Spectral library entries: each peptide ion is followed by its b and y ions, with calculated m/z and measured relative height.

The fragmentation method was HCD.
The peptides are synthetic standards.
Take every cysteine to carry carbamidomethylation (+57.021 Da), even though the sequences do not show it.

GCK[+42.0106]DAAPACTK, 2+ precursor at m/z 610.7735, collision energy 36
peak 147.113 60 "y1"; peak 218.059 110 "b2"; peak 248.160 100 "y2"; peak 388.165 80 "b3"; peak 408.191 280 "y3";
peak 479.228 90 "y4"; peak 502.247 20 "y9^2"; peak 503.192 40 "b4"; peak 574.229 30 "b5"; peak 576.281 999 "y5";
peak 645.266 10 "b6"; peak 647.318 250 "y6"; peak 718.355 210 "y7"; peak 833.382 250 "y8"; peak 1003.488 120 "y9"

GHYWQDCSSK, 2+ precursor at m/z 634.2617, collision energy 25
peak 147.113 40 "y1"; peak 195.088 899 "b2"; peak 234.145 20 "y2"; peak 321.177 20 "y3"; peak 358.151 430 "b3";
peak 481.208 120 "y4"; peak 544.230 60 "b4"; peak 596.234 110 "y5"; peak 605.751 120 "y9^2"; peak 672.289 60 "b5";
peak 724.293 160 "y6"; peak 787.316 90 "b6"; peak 910.372 559 "y7"; peak 947.346 10 "b7"; peak 1034.379 30 "b8";
peak 1073.436 999 "y8"; peak 1121.411 40 "b9"

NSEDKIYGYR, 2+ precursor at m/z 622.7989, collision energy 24
peak 175.119 217 "y1"; peak 202.082 478 "b2"; peak 331.125 217 "b3"; peak 395.204 521 "y3"; peak 446.152 391 "b4";
peak 457.740 87 "y7^2"; peak 522.261 478 "y8^2"; peak 558.267 999 "y4"; peak 565.777 956 "y9^2"; peak 574.247 174 "b5";
peak 671.351 869 "y5"; peak 687.331 434 "b6"; peak 799.446 608 "y6"; peak 850.394 87 "b7"; peak 914.473 695 "y7";
peak 1043.516 434 "y8"; peak 1070.479 87 "b9"

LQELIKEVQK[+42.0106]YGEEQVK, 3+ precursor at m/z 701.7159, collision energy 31
peak 147.113 340 "y1"; peak 242.150 669 "b2"; peak 246.181 50 "y2"; peak 371.193 350 "b3"; peak 374.240 50 "y3";
peak 484.277 130 "b4"; peak 503.282 120 "y4"; peak 689.346 709 "y6"; peak 753.894 370 "y12^2"; peak 810.436 350 "y13^2";
peak 852.410 689 "y7"; peak 854.498 70 "b7"; peak 866.978 340 "y14^2"; peak 931.499 999 "y15^2"; peak 953.567 60 "b8";
peak 995.528 120 "y16^2"; peak 1022.515 320 "y8"; peak 1081.625 130 "b9"; peak 1150.574 150 "y9"; peak 1249.642 180 "y10";
peak 1378.685 130 "y11"

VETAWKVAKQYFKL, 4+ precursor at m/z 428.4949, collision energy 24
peak 132.102 117 "y1"; peak 229.118 266 "b2"; peak 260.197 67 "y2"; peak 330.166 17 "b3"; peak 349.697 33 "y5^2";
peak 401.203 17 "b4"; peak 407.265 50 "y3"; peak 413.745 33 "y6^2"; peak 437.592 67 "y10^3"; peak 449.263 83 "y7^2";
peak 461.271 83 "y11^3"; peak 494.954 999 "y12^3"; peak 498.797 166 "y8^2"; peak 527.293 33 "b13^3"; peak 537.968 599 "y13^3";
peak 562.845 133 "y9^2"; peak 570.329 117 "y4"; peak 571.322 33 "b10^2"; peak 655.885 266 "y10^2"; peak 691.403 200 "y11^2";
peak 698.387 67 "y5"; peak 741.927 33 "y12^2"; peak 826.482 17 "y6"; peak 897.519 17 "y7"

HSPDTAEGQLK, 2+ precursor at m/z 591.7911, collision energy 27
peak 147.113 50 "y1"; peak 225.098 999 "b2"; peak 260.197 40 "y2"; peak 437.178 20 "b4"; peak 445.277 50 "y4";
peak 479.746 30 "y9^2"; peak 523.262 100 "y10^2"; peak 574.320 20 "y5"; peak 645.357 10 "y6"; peak 738.305 40 "b7";
peak 746.404 70 "y7"; peak 861.431 10 "y8"; peak 923.385 50 "b9"; peak 958.484 989 "y9"; peak 1036.469 60 "b10";
peak 1045.516 210 "y10"

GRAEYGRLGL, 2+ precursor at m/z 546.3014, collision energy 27
peak 132.102 227 "y1"; peak 189.123 363 "y2"; peak 214.130 454 "b2"; peak 285.167 91 "b3"; peak 302.207 136 "y3";
peak 395.701 681 "b7^2"; peak 414.210 636 "b4"; peak 452.243 136 "b8^2"; peak 480.754 182 "b9^2"; peak 515.330 318 "y5";
peak 577.273 91 "b5"; peak 634.294 91 "b6"; peak 678.393 999 "y6"; peak 807.436 272 "y7"; peak 878.473 999 "y8"

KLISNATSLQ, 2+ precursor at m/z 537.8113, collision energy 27
peak 147.076 999 "y1"; peak 242.186 20 "b2"; peak 260.160 180 "y2"; peak 347.193 40 "y3"; peak 355.270 80 "b3";
peak 442.302 20 "b4"; peak 448.240 30 "y4"; peak 519.277 20 "y5"; peak 556.345 20 "b5"; peak 627.382 50 "b6";
peak 720.352 30 "y7"; peak 728.430 120 "b7"; peak 815.462 350 "b8"; peak 833.436 20 "y8"; peak 928.546 619 "b9"

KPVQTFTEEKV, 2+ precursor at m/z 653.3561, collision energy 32
peak 118.086 22 "y1"; peak 226.155 174 "b2"; peak 246.181 608 "y2"; peak 325.223 196 "b3"; peak 375.224 239 "y3";
peak 453.282 65 "b4"; peak 504.266 43 "y4"; peak 554.330 65 "b5"; peak 589.309 196 "y10^2"; peak 594.817 109 "b10^2";
peak 605.314 87 "y5"; peak 701.398 152 "b6"; peak 752.383 65 "y6"; peak 802.446 174 "b7"; peak 853.430 130 "y7";
peak 931.488 565 "b8"; peak 981.489 196 "y8"; peak 1060.531 999 "b9"; peak 1080.557 152 "y9"; peak 1177.610 348 "y10"